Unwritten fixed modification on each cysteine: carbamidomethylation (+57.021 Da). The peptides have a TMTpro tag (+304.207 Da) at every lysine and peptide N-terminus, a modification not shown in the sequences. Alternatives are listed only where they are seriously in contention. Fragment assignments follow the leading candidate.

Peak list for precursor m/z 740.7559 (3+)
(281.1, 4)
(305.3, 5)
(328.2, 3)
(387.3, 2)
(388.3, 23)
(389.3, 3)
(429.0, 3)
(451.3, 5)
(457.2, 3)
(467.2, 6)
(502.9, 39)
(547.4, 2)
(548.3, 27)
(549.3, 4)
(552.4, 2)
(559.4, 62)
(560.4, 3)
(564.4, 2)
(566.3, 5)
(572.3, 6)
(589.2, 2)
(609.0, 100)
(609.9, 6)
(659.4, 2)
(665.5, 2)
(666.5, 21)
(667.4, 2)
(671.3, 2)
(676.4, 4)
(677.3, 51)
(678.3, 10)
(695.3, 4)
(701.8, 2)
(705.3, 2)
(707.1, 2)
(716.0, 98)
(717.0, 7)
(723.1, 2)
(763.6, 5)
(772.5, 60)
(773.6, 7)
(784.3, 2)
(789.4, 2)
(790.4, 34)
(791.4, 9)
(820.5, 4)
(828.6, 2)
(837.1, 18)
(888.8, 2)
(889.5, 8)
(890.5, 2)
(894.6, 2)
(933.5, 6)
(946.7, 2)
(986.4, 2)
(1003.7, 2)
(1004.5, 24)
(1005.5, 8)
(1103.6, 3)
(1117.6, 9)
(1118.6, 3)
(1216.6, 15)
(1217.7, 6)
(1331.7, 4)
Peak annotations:
- y1 +K, 451.3
- y7, 1117.6
- y7(2+), 559.4
- y9 +DV, 1331.7
- y9(2+), 666.5
- b5, 889.5
- b7 +DV, 1103.6
- b7(2+), 552.4
- y6(2+) or b6(2+), 502.9
- y8(2+) or b8(2+), 609.0
- y6 or b6, 1004.5
- y8 or b8, 1216.6
- b5 iso1, 890.5
- y7 iso1, 1118.6
Peptide call: EQITLDVLVEMGHK
Certainty: 0.99
Modified residues: only the fixed ones
Formula: C86[13C]14H168N20[15N]4O29S
Monoisotopic mass: 2219.2481 Da
Precursor mass error: -1.0 ppm
Explained intensity: 39%
Bonds covered: 3 of 13
Protein: Poly [ADP-ribose] polymerase tankyrase-2 (TNKS2, Q9H2K2)
Residues: 897-910

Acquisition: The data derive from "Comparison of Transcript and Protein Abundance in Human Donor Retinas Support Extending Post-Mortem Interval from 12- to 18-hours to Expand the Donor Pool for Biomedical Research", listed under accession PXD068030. Sample organism: Homo sapiens. The sample: material: retina (macular punch inferior to fovea); mixed in multiplex: post-mortem interval 12 h and 18 h, 7 donors; fraction: high pH fraction 24% acetonitrile. The proteins underwent trypsin digestion. Instrument used: Orbitrap Eclipse. Fragmentation used: CID. Fragment masses are of low resolution, good to about 0.5 m/z.